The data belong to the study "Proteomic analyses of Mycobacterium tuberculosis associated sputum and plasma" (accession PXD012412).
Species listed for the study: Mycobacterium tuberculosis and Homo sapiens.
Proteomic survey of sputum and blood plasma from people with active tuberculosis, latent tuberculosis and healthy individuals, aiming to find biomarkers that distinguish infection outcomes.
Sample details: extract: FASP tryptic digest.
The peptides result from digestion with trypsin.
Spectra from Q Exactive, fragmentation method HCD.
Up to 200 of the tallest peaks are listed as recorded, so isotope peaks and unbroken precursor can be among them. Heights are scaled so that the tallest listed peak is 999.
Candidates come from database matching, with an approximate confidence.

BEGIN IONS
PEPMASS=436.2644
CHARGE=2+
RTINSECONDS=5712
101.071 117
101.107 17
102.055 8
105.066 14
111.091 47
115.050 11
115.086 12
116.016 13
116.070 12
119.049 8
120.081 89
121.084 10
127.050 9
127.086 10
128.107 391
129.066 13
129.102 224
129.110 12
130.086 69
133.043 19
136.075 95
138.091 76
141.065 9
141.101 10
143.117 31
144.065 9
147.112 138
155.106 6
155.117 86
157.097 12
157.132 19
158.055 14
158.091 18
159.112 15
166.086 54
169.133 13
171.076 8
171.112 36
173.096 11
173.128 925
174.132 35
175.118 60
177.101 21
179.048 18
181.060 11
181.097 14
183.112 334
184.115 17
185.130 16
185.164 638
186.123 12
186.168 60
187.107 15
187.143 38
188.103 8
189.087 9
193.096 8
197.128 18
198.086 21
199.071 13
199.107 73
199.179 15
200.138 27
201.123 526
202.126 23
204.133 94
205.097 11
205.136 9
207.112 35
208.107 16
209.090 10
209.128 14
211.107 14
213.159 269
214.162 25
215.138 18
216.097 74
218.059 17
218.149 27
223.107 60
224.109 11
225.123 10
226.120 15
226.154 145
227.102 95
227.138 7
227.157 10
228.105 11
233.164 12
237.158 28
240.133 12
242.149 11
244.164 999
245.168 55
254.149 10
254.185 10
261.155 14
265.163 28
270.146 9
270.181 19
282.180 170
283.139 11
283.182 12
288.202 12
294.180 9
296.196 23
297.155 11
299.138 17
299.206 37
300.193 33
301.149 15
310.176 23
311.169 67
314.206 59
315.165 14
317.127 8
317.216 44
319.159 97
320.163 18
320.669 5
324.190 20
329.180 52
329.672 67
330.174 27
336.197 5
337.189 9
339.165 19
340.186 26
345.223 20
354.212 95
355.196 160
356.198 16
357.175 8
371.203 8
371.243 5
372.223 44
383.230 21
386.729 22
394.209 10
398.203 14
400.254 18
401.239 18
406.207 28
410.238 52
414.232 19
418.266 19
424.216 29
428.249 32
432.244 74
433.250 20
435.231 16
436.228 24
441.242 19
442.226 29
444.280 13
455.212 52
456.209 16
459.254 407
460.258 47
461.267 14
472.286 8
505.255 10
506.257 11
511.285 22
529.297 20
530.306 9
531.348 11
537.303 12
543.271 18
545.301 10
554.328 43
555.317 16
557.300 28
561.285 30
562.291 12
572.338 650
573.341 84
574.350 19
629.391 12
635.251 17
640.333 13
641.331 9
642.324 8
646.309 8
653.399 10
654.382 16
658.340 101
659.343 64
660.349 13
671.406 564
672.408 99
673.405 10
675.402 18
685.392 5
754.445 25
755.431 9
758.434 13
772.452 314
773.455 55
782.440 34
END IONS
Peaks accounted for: 101.071 is a1, 101.107 is immonium K, 102.055 is immonium E, 129.066 is b1, 129.102 is y1-H2O, 130.086 is y1-NH3, 147.112 is y1, 200.138 is y2-H2O, 201.123 is y2-NH3, 202.126 is y2-NH3 isotope, 218.149 is y2, 242.149 is b2, 299.206 is y3-H2O, 300.193 is y3-NH3, 317.216 is y3, 414.232 is a4, 424.216 is b4-H2O, 442.226 is b4, 537.303 is b5-H2O, 555.317 is b5, 654.382 is b6
Candidates:
  (cam)-ALEALVAK 25%
  ALE(cam)ALVAK 10%